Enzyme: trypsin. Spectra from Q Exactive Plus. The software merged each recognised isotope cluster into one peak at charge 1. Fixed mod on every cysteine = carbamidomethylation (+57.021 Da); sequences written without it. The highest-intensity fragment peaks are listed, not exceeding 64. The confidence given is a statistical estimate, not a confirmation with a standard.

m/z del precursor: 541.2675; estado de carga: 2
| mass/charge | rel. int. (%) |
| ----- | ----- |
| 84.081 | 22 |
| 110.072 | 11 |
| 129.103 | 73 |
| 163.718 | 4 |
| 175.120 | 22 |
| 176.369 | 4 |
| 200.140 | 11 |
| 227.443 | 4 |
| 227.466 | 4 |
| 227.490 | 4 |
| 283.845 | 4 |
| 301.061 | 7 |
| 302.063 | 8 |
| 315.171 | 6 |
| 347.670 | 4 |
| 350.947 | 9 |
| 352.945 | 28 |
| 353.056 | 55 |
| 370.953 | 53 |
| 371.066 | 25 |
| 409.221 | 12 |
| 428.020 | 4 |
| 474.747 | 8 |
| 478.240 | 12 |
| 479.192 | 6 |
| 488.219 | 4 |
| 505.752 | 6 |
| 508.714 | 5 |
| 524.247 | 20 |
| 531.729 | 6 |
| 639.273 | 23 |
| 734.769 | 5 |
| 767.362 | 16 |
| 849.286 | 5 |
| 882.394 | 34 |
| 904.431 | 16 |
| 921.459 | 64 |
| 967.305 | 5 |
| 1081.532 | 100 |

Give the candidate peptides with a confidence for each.
1. AKDKN[+0.9840]DSFR 99%

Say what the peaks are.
{"y1": 175.120, "y3": 409.221, "y4": 524.247, "y5": 639.273, "y6": 767.362, "y7": 882.394, "y8^2+": 505.752, "b2": 200.140, "b3": 315.171, "precursor": 1081.532, "Imm-K-NH3": 84.081}

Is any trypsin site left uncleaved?
Yes; the enzyme missed 2, after K2 and K4.